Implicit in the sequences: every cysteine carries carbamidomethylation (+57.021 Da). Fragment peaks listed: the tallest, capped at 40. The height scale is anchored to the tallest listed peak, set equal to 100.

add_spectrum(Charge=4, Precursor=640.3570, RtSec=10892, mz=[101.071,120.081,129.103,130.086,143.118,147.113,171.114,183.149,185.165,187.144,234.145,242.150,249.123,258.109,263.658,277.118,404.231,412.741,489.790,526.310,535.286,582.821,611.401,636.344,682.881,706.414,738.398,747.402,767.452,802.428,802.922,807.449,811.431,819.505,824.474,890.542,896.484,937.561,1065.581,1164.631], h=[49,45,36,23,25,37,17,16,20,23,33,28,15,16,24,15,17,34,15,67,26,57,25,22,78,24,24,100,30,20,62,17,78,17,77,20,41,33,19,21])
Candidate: QRLQIQGLQESLGEGIRVATFSK
Est. probability: 99%
Other candidates: none in contention
PTMs: none | Calculated monoisotopic mass: 2557.3976 Da | Precursor error: +0.5 ppm | Backbone bonds with an ion: 10 of 22 | Protein: Glycine N-acyltransferase-like protein 1 (GLYATL1, Q969I3) | Position in protein: 99-121 | Residues whose order the peaks leave open: Q1-Q4, I5-Q6, S11-L12, G13-E14, G15-F21
Peaks accounted for: y14++ = 747.402, y15++ = 811.431, y13++ = 682.881, b7+ = 824.474, b4+ = 526.310, y15-NH3++ = 802.922, y11++ = 582.821, a1+ = 101.071, F immonium = 120.081, y17++ = 896.484, y1+ = 147.113, y1-H2O+ = 129.103, b7++ = 412.741, b8+ = 937.561, y2+ = 234.145, b6+ = 767.452, LQ internal = 242.150, y5-H2O+ = 535.286, GL-CO internal = 143.118, b4++ = 263.658, y14-H2O++ = 738.398, y1-NH3+ = 130.086, y11+ = 1164.631, y15-H2O++ = 802.428, b7-NH3+ = 807.449, b7-NH3++ = 404.231, GL internal = 171.114, QE internal = 258.109, y9++ = 489.790, TF internal = 249.123

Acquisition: The sample material stems from Homo sapiens. Experimental condition: method: Q Exactive, LC-MS/MS. The protease used was trypsin. The peptide ions were fragmented by HCD.